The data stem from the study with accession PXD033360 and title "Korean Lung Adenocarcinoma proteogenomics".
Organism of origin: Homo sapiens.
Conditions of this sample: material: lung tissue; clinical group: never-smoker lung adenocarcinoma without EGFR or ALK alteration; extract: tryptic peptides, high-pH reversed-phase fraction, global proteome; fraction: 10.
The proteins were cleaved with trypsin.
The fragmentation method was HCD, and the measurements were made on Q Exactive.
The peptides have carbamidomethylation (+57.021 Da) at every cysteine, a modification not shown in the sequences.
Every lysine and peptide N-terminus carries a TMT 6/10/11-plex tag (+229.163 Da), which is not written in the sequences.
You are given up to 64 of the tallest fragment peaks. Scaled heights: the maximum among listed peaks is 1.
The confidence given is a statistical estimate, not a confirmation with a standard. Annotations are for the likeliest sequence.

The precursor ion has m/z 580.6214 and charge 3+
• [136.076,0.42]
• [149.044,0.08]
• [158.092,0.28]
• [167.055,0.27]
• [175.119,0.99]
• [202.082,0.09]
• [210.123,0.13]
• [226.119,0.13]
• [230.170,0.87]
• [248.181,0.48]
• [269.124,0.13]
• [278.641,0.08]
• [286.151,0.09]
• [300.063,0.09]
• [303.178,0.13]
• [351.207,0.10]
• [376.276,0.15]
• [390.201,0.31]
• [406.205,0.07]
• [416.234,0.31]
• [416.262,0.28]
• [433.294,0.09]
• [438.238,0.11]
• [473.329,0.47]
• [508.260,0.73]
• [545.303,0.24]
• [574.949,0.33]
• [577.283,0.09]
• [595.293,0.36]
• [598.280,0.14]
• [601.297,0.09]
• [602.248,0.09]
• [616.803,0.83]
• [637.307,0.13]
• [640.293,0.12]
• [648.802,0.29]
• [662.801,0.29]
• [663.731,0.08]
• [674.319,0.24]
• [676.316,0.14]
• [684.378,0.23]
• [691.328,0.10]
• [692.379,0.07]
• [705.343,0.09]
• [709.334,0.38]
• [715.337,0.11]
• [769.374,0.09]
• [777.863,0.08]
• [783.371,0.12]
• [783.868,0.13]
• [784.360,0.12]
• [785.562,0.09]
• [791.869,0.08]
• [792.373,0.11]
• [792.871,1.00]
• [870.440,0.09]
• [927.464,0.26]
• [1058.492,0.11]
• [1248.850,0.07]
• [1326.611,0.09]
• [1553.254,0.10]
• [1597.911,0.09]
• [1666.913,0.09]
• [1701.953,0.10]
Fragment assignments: 175.119 y1 +R; 303.178 y2 +Q; 416.262 y3 +I; 545.303 y4 +E; 351.207 y5++ +R; 616.803 y11++; 674.319 y12++ +D; 508.260 b2 +YD; 595.293 b3 +S; 709.334 b4 +N; 598.280 b9++; 662.801 b10++ +E; 783.371 b12++ +IQ; 158.092 y1-NH3; 286.151 y2-NH3; 684.378 y5-NH3; 870.440 y7-NH3; 927.464 y8-NH3; 577.283 b3-H2O; 691.328 b4-H2O; 574.949 parent-NH3+++; 202.082 int. SN; 136.076 imm. Y; 230.170 whole tag; 783.868 b12++ isotope
Putative peptide: YDSNSGGEREIQR, 99%
Modified residues: only the fixed ones
Elemental formula: C68[13C]4H115N22[15N]O27
Precursor mass error: -0.8 ppm
Explained intensity: 55%
Cleavages seen: 9 of 12
Protein: 26S proteasome regulatory subunit 4 (PSMC1, P62191)
Position in protein: 295-307
Organism: Homo sapiens
Residues the ladder does not order: S5-E8